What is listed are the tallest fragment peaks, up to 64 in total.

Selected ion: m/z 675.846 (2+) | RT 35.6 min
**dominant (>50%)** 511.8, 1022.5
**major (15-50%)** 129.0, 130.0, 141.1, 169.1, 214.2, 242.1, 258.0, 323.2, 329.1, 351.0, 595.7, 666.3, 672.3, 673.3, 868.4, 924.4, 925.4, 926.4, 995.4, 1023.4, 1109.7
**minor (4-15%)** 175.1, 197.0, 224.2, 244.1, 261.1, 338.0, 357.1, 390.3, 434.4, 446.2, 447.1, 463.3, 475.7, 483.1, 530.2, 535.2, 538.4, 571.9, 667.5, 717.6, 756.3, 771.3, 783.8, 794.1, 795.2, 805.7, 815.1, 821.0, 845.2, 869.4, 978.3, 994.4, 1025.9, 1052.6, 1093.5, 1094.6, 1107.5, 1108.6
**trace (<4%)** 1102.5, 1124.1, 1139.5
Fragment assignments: {"175.1": "y1+ +R", "446.2": "y4+ +GTI", "672.3": "y6+ +PE", "771.3": "y7+ +V", "868.4": "y8+ +P", "925.4": "y9+ +G", "463.3": "y9++", "1022.5": "y10+ +P", "511.8": "y10++", "1093.5": "y11+ +A", "595.7": "y12++ +P", "258.0": "b3+ +GCP", "329.1": "b4+ +A", "483.1": "b6+ +PG", "673.3": "y6+ M+1", "869.4": "y8+ M+1", "926.4": "y9+ M+1", "1023.4": "y10+ M+1", "1094.6": "y11+ M+1"}
Likeliest peptide: GCPAPGPVPEGTIR (99%)
Elemental formula: C58H95N17O18S
Calculated monoisotopic mass: 1349.6762 Da
Intensity explained: 48%

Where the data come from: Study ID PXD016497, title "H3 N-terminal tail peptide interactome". Sample from Xenopus laevis. Experimental condition: material: egg extract; extract: biotinylated H3.3 N-terminal tail peptide pull-down, streptavidin beads. The digestion used trypsin. The spectra come from Orbitrap Fusion, and fragmentation was by HCD. Fragment tolerance: 0.5 m/z.